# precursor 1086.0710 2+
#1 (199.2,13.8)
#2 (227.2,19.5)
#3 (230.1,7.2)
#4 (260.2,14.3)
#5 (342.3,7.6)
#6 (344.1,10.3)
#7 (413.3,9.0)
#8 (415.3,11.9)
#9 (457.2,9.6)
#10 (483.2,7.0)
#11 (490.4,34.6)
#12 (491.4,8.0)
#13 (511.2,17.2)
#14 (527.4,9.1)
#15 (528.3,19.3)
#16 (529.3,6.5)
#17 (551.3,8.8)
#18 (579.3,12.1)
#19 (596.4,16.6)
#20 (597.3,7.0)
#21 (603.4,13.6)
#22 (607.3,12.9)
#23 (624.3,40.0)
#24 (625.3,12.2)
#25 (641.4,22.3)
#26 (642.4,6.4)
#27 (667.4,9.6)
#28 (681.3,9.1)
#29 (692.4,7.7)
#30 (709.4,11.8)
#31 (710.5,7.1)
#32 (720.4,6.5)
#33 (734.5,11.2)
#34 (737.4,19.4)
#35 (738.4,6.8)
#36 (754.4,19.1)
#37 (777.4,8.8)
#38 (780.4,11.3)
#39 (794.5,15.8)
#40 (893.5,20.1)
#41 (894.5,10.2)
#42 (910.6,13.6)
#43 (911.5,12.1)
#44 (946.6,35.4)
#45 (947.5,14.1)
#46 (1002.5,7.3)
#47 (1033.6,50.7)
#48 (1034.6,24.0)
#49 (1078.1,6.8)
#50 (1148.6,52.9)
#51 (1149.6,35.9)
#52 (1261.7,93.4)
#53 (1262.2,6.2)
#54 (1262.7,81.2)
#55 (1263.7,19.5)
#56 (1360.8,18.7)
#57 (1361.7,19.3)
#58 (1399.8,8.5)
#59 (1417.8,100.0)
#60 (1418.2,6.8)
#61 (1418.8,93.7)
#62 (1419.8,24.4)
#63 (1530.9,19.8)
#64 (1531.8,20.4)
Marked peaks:
260.2  y2
490.4  y4
603.4  y5
734.5  y6
946.6  y8
1033.6  y9
1148.6  y10
1261.7  y11
1360.8  y12
1417.8  y13
709.4  y13²⁺
1530.9  y14
227.2  b2
413.3  b4
527.4  b5
641.4  b6
754.4  b7
910.6  b9
1399.8  y13-H2O
624.3  b6-NH3
737.4  b7-NH3
794.5  b8-NH3
893.5  b9-NH3
199.2  a2
491.4  y4+i
625.3  b6-NH3+i
642.4  b6+i
738.4  b7-NH3+i
894.5  b9-NH3+i
947.5  y8+i
1034.6  y9+i
1149.6  y10+i
1361.7  y12+i
1531.8  y14+i
Possible sequences: {"ILADNNLGVLDSPDMITELK": 0.99}

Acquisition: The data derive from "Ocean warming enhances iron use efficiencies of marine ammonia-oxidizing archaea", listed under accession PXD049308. Source organism: Nitrosopumilus maritimus SCM1. The proteins were cleaved with trypsin. MS/MS acquired on Orbitrap Fusion. The fragment scans are low resolution (about ±0.5 m/z).